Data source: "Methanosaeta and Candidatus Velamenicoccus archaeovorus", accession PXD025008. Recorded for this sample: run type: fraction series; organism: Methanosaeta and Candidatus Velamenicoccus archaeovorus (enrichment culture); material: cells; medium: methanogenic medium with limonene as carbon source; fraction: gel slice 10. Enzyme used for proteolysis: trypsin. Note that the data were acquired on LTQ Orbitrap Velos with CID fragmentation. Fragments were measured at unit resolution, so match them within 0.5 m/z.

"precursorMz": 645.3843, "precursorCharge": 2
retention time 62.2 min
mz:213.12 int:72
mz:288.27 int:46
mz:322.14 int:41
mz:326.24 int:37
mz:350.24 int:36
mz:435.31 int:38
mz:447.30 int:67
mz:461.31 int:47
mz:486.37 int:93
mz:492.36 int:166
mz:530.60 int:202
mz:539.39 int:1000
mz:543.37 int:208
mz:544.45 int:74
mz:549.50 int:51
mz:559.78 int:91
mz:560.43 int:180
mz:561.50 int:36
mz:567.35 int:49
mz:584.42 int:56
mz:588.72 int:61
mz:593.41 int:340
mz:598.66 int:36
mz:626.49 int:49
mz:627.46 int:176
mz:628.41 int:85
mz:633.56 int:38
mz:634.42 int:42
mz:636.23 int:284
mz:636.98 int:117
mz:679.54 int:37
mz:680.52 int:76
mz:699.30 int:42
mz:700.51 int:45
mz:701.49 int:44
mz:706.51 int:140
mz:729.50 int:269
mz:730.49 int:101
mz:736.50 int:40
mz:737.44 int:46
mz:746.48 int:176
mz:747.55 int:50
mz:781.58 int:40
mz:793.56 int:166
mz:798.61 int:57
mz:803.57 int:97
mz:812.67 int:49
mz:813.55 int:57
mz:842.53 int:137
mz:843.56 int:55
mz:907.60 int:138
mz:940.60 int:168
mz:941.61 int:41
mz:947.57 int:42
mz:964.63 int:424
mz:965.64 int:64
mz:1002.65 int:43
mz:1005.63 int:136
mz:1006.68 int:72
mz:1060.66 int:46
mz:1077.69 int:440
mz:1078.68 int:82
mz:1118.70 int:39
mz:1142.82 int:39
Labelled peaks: y2 (288.27), y3 (435.31), y4 (492.36), y5 (593.41), y6 (706.51), y7 (793.56), y8 (907.60), y9 (964.63), y10 (1077.69), y10(2+) (539.39), b2 (213.12), b3 (326.24), b6 (584.42), b8 (798.61), b10 (1002.65), y9-NH3 (947.57), y10-NH3 (1060.66), y10-H2O(2+) (530.60), b6-NH3 (567.35), b7-H2O (679.54), b7-NH3 (680.52), b8-NH3 (781.58), prec-H2O(2+) (636.23), y9 isotope (965.64), y10 isotope (1078.68)
Candidate: LVIGNSITGFLR
Confidence: 0.99
Close rivals: n/a
Modified residues: none
Chemical formula: C59H100N16O16
Monoisotopic mass: 1288.7503 Da
Precursor error: +2.9 ppm
Precursor neutral mass: 1288.754 Da
Order not fixed by the main ion series: L1-V2, L11-R12